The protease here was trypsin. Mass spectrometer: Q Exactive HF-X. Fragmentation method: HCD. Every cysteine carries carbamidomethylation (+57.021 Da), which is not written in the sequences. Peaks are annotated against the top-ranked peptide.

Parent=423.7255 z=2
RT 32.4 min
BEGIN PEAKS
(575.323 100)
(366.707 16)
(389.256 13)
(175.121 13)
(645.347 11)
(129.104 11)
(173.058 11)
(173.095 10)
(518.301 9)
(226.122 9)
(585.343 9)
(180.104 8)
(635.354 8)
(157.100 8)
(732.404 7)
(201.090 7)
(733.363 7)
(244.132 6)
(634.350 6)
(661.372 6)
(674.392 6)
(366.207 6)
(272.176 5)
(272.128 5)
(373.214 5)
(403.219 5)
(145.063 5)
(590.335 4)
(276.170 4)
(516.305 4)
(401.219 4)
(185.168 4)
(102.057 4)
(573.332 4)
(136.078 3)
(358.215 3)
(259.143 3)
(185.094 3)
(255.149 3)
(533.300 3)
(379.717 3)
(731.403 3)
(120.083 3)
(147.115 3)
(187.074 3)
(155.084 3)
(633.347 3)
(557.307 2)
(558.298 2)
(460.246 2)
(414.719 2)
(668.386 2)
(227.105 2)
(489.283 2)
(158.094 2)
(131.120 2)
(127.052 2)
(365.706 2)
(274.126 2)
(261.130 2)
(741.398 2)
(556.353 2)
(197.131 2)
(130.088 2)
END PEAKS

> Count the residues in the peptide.
8 residues in total.

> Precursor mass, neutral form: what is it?
845.436 Da [(m/z − 1.00728) × 2].

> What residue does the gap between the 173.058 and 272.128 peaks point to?
The gap equals 99.070 and corresponds to valine (V), which has a residue mass of 99.068.

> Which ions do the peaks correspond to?
175.12 y1 +R; 276.17 y2 +T; 389.26 y3 +L; 518.30 y4 +E; 575.32 y5 +G; 674.39 y6 +V; 366.21 y7^2 +G; 173.06 b2 +N(deam)G; 272.13 b3 +V; 158.09 y1-NH3; 259.14 y2-NH3; 557.31 y5-H2O; 558.30 y5-NH3; 145.06 a2; 244.13 a3; 414.72 p-H2O^2; 129.10 int(GV-CO); 157.10 int(GV); 187.07 int(GE); 102.06 immonium E

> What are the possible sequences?
N(deam)GVGELTR - 95%

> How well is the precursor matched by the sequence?
The error is +14.3 ppm, given a calculated m/z of 423.7194.

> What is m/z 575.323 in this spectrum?
The peak at m/z 575.323 belongs to y5, i.e. the last 5 residues (GELTR), charge 1+.

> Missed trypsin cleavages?
None.